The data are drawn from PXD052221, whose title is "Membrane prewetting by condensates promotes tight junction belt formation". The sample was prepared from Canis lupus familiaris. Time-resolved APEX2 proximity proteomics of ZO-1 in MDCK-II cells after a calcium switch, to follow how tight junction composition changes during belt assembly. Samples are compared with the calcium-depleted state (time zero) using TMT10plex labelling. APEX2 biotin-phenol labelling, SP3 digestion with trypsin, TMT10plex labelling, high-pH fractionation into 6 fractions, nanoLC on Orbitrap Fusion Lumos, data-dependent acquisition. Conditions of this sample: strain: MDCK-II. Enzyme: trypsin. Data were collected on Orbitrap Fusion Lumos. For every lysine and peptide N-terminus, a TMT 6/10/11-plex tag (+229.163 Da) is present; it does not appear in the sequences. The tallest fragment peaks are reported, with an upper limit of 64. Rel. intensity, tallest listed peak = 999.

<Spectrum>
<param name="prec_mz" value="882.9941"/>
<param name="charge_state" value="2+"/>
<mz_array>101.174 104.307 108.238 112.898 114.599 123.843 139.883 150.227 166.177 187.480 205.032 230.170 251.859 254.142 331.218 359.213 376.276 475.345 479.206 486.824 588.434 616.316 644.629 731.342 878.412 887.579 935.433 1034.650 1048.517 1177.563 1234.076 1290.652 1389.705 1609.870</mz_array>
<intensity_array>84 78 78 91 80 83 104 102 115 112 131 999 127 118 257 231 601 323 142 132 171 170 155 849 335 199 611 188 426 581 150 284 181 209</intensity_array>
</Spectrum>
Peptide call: EEQDFGIEIVK, almost certain, 99%
Chemical formula: C74[13C]8H131N15[15N]2O25; Theoretical neutral mass: 1763.9711 Da; Explained intensity: 75%; Cleavages seen: 9 of 10; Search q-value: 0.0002; From protein: Protein cereblon (CRBN, A0A8C0RYL7); Location: 148-158; Species: Canis lupus; Precursor neutral mass: 1763.974 Da; Residues the ladder does not order: E2-Q3
Assigned peaks:
376.276: y1
475.345: y2
588.434: y3
887.579: y6
1034.650: y7
359.213: b1
616.316: b3
731.342: b4
878.412: b5
935.433: b6
1048.517: b7
1177.563: b8
1290.652: b9
1389.705: b10
331.218: a1
230.170: cleaved tag